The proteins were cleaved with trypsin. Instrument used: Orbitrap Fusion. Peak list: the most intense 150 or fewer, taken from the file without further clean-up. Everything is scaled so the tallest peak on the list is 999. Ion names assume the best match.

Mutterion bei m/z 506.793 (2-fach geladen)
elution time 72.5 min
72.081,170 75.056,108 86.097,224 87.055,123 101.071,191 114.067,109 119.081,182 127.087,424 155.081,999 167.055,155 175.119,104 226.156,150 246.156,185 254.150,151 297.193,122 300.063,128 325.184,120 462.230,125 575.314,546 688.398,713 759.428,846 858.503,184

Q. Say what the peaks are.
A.
  175.119 y_1
  246.156 y_2
  575.314 y_5
  688.398 y_6
  759.428 y_7
  858.503 y_8
  155.081 b_2
  254.150 b_3
  325.184 b_4
  127.087 a_2
  226.156 a_3
  297.193 a_4
  72.081 imm(V)
  86.097 imm(L/I)

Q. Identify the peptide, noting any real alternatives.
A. GPVALSLEAR
P(correct): 0.99

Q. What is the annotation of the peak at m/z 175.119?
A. The ion y_1 gives the peak at m/z 175.119; it corresponds to the last residue (R), charge 1+.

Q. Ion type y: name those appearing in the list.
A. y1, y2, y5, y6, y7 and y8.

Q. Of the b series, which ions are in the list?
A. b2, b3 and b4.